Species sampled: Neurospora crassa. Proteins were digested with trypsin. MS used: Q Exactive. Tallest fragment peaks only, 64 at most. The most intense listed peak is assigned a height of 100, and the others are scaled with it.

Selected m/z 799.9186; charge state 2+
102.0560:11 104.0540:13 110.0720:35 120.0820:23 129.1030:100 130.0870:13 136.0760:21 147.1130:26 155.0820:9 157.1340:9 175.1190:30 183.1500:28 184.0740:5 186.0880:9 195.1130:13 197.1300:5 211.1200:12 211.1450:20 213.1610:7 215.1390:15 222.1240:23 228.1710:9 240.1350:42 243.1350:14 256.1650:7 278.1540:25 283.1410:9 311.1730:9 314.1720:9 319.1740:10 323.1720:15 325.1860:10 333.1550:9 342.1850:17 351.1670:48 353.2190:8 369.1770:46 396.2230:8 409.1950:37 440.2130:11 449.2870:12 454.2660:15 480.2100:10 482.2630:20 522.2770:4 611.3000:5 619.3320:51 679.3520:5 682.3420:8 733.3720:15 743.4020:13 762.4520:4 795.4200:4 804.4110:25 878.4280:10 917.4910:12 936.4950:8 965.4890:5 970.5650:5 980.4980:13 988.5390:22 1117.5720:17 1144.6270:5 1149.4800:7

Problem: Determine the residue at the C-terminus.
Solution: K, that is, lysine.

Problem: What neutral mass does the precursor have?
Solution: That works out to 1597.823 Da: (m/z − 1.00728) × 2.

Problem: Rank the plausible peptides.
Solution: (-17.03)-QKELEAIANPIMMK, 0.99

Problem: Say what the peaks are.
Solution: 129.1030 = y1-H2O, 619.3320 = y5, 351.1670 = b3-H2O, 369.1770 = b3, 240.1350 = b2, 409.1950 = y3, 183.1500 = internal PI-CO, 147.1130 = y1, 278.1540 = y2, 804.4110 = y7, 222.1240 = b2-H2O, 988.5390 = y9, 211.1450 = internal PI, 482.2630 = b4, 342.1850 = internal PIM, 1117.5720 = y10, 454.2660 = a4, 733.3720 = y6, 215.1390 = internal EL-CO, 243.1350 = internal EL, 130.0870 = y1-NH3, 980.4980 = b9, 104.0540 = imm(M), 917.4910 = y8, 102.0560 = imm(E), 325.1860 = internal NPI, 283.1410 = internal ANP, 186.0880 = internal AN, 314.1720 = internal LEA, 682.3420 = b6, 396.2230 = internal IANP, 256.1650 = internal AIA, 611.3000 = b5, 522.2770 = y4, 795.4200 = b7

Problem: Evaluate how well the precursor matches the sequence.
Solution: That is an error of +1.2 ppm, since the calculated m/z is 799.9177.